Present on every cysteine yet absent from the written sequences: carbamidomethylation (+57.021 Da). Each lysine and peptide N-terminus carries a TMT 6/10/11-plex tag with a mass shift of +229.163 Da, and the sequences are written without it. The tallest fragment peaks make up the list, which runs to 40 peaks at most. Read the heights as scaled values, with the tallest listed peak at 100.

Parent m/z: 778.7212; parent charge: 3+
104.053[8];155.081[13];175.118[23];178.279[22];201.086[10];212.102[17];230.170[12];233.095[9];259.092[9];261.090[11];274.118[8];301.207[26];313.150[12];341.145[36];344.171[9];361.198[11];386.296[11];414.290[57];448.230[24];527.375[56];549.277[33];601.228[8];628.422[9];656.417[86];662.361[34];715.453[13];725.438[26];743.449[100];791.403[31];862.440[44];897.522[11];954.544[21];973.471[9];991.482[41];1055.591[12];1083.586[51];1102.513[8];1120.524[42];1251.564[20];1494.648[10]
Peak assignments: 175.118 y1 +R; 361.198 y2 +W; 448.230 y3 +S; 549.277 y4 +T; 662.361 y5 +L; 791.403 y6 +E; 862.440 y7 +A; 991.482 y8 +E; 1120.524 y9 +E; 1251.564 y10 +M; 1494.648 y13 +GGE; 301.207 b1 +A; 414.290 b2 +I; 527.375 b3 +I; 656.417 b4 +E; 743.449 b5 +S; 897.522 b7 +PG; 954.544 b8 +G; 1083.586 b9 +E; 344.171 y2-NH3; 973.471 y8-H2O; 1102.513 y9-H2O; 725.438 b5-H2O; 386.296 a2; 628.422 a4; 715.453 a5; 1055.591 a9; 155.081 int PG; 201.086 int EA; 212.102 int PGG; 233.095 int EM-CO; 259.092 int EE; 261.090 int EM; 274.118 int SW; 341.145 int PGGE; 601.228 int PGGEME; 104.053 M immonium; 230.170 intact tag
Proposed sequence: AIIESPGGEMEEAELTSWR
Estimated confidence: very high, 99%
Other contenders: nothing close
Molecular formula: C98[13C]4H161N24[15N]O35S | Theoretical neutral mass: 2333.1412 Da | Explained intensity: 97% | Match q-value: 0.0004 | Residues the ladder does not order: none

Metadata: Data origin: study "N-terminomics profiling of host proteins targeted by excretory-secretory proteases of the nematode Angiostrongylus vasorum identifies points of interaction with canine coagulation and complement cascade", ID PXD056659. The study's record names Canis lupus familiaris and Angiostrongylus vasorum. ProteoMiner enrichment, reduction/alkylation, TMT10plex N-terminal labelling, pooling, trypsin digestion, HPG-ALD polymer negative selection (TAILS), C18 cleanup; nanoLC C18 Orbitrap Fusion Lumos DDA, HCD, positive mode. Conditions of this sample: material: serum; health: healthy; tmt channels: Angiostrongylus vasorum ESP-treated and PBS control, 5 dogs each; extract: post-polymer N-terminal peptides (TAILS). Enzyme: trypsin. The measurements used Orbitrap Fusion Lumos as the mass spectrometer and HCD for fragmentation.